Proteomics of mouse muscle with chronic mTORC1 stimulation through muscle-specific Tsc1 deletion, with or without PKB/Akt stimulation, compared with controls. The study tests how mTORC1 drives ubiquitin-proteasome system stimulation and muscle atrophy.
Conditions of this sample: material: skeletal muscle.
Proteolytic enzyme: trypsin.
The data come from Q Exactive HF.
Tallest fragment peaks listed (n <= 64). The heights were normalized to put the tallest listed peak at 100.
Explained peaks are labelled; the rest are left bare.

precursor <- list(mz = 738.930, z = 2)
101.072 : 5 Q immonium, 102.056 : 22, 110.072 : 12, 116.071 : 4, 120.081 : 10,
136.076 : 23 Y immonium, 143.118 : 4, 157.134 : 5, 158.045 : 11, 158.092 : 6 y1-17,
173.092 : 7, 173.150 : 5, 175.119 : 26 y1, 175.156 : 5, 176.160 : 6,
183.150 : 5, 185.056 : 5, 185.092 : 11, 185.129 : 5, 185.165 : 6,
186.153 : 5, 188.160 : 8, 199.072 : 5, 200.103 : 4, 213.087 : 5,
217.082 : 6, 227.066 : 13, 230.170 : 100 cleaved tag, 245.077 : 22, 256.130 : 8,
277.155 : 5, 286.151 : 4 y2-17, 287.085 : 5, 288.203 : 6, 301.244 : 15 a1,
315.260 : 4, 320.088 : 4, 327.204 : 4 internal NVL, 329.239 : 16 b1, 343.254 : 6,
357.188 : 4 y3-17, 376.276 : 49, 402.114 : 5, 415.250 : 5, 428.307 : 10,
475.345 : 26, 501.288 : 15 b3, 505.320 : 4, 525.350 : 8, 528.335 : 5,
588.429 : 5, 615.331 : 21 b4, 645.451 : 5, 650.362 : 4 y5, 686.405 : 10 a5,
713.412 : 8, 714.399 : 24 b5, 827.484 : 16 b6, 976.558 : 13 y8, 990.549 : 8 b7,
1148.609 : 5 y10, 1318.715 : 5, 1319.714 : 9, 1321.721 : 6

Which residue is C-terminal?
Arginine, symbol R.

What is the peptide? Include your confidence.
{"(tmt)-VGDNVLYLAQR": 0.90}